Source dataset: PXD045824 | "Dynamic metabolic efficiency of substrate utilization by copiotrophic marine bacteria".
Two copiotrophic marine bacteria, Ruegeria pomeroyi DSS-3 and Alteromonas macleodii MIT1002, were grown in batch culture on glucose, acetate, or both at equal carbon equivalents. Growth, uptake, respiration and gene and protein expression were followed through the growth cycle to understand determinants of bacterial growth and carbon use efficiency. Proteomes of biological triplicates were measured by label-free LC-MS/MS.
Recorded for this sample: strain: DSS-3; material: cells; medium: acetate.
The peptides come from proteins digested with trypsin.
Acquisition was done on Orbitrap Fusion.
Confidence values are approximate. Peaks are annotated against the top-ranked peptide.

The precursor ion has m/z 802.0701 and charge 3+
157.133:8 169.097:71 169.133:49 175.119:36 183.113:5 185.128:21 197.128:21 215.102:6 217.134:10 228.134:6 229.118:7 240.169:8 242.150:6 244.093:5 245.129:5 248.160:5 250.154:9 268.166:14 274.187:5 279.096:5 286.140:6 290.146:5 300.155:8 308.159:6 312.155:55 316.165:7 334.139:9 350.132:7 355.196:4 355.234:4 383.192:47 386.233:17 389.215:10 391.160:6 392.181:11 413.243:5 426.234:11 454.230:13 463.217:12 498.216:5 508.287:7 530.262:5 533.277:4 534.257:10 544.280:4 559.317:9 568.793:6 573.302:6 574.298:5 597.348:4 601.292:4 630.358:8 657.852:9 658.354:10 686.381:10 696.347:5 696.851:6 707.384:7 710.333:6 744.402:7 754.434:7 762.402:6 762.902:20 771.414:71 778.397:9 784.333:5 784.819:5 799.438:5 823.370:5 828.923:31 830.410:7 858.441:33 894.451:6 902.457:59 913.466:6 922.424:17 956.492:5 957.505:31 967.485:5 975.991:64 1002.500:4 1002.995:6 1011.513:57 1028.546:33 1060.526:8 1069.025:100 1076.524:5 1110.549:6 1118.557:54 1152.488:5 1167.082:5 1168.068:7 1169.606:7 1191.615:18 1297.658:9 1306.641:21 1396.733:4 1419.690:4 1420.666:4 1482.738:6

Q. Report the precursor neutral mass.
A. Subtract 1.00728 from the m/z and multiply the result by 3: 2403.188 Da.

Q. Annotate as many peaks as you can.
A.
169.097 → b2+
169.133 → int PV-CO
175.119 → y1+
197.128 → int PV
215.102 → int VD
228.134 → int QV
240.169 → a3+
244.093 → int DQ
250.154 → b3-H2O+
268.166 → b3+
286.140 → int VDA
312.155 → int PVD
334.139 → int DAF
355.196 → a4+
383.192 → b4+
386.233 → y6++
391.160 → int FDQ
426.234 → a5+
454.230 → b5+
530.262 → int PVDAF
544.280 → y9++
573.302 → a6+
601.292 → b6+
657.852 → y11++
658.354 → y11++ isotope
707.384 → y12++
754.434 → y6-NH3+
762.402 → y13-H2O++
762.902 → y13-NH3++
771.414 → y13++
778.397 → y20+++
828.923 → y14++
902.457 → y15++
956.492 → y8-NH3+
967.485 → y16-NH3++
975.991 → y16++
1002.500 → y17-H2O++
1002.995 → y17-NH3++
1011.513 → y17++
1069.025 → y18++
1118.557 → y19++
1167.082 → y20++
1169.606 → y10-NH3+
1297.658 → y11-NH3+
1396.733 → y12-NH3+

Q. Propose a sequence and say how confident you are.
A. APVDAFFDQVQVNSDNQVVRR (0.99)